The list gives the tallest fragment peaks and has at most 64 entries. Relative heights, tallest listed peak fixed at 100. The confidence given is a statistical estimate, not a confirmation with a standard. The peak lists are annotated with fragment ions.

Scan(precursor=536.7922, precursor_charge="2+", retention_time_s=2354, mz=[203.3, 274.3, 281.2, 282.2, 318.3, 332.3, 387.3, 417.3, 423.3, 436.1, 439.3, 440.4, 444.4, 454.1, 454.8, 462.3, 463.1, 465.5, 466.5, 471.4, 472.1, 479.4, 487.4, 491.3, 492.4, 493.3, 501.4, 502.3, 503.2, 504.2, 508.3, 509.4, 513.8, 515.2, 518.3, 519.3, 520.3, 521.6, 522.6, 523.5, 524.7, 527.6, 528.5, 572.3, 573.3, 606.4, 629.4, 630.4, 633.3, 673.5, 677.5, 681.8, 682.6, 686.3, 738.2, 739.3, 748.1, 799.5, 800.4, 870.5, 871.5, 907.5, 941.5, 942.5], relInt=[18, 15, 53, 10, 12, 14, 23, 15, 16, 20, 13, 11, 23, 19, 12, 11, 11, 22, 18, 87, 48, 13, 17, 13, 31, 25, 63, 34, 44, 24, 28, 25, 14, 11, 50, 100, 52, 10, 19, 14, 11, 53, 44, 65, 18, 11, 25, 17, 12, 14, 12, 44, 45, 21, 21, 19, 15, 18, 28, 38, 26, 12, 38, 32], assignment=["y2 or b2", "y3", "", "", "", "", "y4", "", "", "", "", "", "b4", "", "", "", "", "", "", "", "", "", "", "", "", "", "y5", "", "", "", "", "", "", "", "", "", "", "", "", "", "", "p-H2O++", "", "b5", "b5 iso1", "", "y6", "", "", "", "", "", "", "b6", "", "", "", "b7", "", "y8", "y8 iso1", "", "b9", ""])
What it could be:
1) AMQLQNLAAL, secure, 99%
PTMs: none
Molecular formula: C46H81N13O14S
Explained intensity: 26%
Protein match: CUGBP Elav-like family member 1 (CELF1, Q92879)
Organism: Homo sapiens
Measured neutral mass: 1071.570 Da

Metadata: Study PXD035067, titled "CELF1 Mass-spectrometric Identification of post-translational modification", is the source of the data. Organism: Homo sapiens. Recorded for this sample: strain: MCF-10A; material: cells, GFP-CELF1 immunoprecipitate gel band; genotype: overexpression of GFP-tagged wild-type CELF1; extract: chymotrypsin digest. Protease used: chymotrypsin. Acquisition: CID on Orbitrap Fusion Lumos. The fragment scans are low resolution (about ±0.5 m/z).